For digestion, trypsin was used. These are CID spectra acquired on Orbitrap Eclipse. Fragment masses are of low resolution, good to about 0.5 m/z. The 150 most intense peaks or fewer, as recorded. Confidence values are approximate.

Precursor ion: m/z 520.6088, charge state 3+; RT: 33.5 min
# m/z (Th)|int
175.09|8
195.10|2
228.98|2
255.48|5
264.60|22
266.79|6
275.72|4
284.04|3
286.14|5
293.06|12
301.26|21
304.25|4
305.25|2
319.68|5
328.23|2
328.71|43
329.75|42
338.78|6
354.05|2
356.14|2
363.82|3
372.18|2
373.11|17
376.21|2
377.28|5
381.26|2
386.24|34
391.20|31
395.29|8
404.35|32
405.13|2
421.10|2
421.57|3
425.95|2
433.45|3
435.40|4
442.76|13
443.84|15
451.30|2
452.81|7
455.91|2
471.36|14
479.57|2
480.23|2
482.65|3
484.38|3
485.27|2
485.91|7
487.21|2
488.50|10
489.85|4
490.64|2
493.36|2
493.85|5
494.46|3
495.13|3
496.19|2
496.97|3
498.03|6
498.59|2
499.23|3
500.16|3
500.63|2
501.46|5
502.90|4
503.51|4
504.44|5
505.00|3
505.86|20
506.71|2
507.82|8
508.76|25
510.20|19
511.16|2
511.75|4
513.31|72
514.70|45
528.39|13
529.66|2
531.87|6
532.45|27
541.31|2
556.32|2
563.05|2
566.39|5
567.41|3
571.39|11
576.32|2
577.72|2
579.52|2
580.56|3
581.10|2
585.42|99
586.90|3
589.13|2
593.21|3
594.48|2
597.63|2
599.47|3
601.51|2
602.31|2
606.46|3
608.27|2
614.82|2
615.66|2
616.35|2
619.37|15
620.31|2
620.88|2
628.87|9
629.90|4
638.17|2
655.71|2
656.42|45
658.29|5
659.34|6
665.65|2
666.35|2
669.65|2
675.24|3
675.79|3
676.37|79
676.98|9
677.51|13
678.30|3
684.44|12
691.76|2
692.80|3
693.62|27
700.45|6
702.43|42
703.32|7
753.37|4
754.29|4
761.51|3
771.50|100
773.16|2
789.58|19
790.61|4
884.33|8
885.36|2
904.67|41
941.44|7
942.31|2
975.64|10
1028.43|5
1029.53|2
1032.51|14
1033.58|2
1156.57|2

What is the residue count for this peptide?
The peptide is 12 residues long.

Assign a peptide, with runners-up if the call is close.
[TMTpro]-VQSGLDAGHSER
P(correct): 0.99

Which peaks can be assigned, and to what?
[(175.09, "y1"), (304.25, "y2"), (328.71, "y6²⁺"), (386.24, "y7²⁺"), (391.20, "y3"), (404.35, "b1"), (442.76, "y8²⁺"), (443.84, "b6-H2O²⁺"), (471.36, "y9²⁺"), (488.50, "b7²⁺"), (504.44, "a2"), (505.86, "y10-H2O²⁺"), (507.82, "b8-H2O²⁺"), (510.20, "y4-H2O"), (511.16, "y4-H2O M+1"), (528.39, "y4"), (532.45, "b2"), (585.42, "y5 or b9²⁺"), (619.37, "b3"), (620.31, "b3 M+1"), (628.87, "b10²⁺"), (656.42, "y6"), (676.37, "b4"), (684.44, "b11-H2O²⁺"), (693.62, "b11²⁺"), (771.50, "y7"), (789.58, "b5"), (790.61, "b5 M+1"), (904.67, "b6"), (941.44, "y9"), (942.31, "y9 M+1"), (975.64, "b7"), (1032.51, "b8"), (1033.58, "b8 M+1")]

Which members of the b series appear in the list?
b1, b2, b3, b4, b5, b6, b7, b8, b10 and b11.

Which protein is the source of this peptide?
Alpha-crystallin A chain (Cryaa, P24622), residues 169 to 180.